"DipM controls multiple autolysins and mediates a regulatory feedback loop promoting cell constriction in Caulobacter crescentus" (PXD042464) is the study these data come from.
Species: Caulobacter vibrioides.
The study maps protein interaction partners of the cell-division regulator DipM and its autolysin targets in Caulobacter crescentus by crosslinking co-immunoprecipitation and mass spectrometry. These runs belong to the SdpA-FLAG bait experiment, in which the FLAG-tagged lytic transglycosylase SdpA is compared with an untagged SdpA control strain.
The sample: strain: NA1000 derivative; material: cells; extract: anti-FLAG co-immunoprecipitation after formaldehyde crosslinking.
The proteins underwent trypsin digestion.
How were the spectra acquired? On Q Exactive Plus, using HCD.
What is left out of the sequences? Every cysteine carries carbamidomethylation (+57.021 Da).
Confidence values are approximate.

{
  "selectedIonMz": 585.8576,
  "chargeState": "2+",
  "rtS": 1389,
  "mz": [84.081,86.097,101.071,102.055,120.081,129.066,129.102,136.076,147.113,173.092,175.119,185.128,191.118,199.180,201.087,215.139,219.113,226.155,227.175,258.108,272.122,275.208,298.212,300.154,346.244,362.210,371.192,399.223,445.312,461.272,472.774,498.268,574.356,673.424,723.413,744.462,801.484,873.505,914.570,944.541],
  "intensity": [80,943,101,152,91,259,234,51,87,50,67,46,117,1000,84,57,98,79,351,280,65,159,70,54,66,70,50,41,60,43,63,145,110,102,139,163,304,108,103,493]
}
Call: LIAEAVEVAKK
Probability: 99%
Also possible: nothing close
Modified residues: none
Explained intensity: 69%
Backbone bonds with an ion: 9 of 10
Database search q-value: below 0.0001
Protein: beta-glucosidase (CCNA_03149, A0A0H3CBJ4)
Species: Caulobacter vibrioides
Neutral mass: 1169.701 Da
Peak annotations:
- 84.081: Imm-K-17
- 86.097: Imm-L/I
- 102.055: Imm-E
- 129.102: y1-18
- 147.113: y1
- 173.092: AE-28 internal
- 185.128: IA internal
- 199.180: a2
- 201.087: AE internal
- 227.175: b2
- 272.122: AEA internal
- 275.208: y2
- 298.212: b3
- 300.154: EAV internal
- 346.244: y3
- 399.223: AVEV internal
- 445.312: y4
- 472.774: y9^2
- 574.356: y5
- 673.424: y6
- 744.462: y7
- 873.505: y8
- 944.541: y9
Another precursor seems to contribute: GAEIGAVLADKK (2+), giving b2 129.066, b3 258.108, b4 371.192, y4 461.272, y8 801.484, y9 914.570